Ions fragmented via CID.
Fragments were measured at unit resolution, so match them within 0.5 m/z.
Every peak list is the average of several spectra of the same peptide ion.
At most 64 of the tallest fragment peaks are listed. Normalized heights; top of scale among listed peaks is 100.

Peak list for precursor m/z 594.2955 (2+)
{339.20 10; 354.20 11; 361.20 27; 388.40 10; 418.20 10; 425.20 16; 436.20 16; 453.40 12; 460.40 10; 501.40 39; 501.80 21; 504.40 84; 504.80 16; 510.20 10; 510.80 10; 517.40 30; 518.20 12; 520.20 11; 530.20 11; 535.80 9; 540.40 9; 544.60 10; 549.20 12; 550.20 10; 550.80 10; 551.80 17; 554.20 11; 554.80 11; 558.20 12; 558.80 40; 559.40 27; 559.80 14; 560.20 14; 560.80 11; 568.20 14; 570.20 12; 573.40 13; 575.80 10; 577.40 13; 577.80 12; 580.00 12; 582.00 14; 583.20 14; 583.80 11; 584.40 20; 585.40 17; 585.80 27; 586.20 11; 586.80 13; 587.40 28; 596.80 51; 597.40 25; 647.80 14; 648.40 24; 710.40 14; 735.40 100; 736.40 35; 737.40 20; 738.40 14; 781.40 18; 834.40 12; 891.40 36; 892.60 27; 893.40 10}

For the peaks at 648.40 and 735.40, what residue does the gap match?
Gap: 87.00 | Match: serine (S) | Residue mass: 87.03

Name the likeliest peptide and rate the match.
APQGVSMGVGER (confidence 99%)

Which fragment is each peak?
354.20 = b4; 361.20 = y3; 436.20 = b5-NH3; 453.40 = b5; 460.40 = y4; 517.40 = y5; 540.40 = b6; 558.80 = y11^2+; 648.40 = y6; 710.40 = b8-H2O; 735.40 = y7; 736.40 = y7 isotope; 834.40 = y8; 891.40 = y9

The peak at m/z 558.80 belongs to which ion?
The annotation at m/z 558.80 is y11^2+, which stands for the last 11 residues (PQGVSMGVGER), charge 2+.

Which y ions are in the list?
y3, y4, y5, y6, y7, y8, y9 and y11.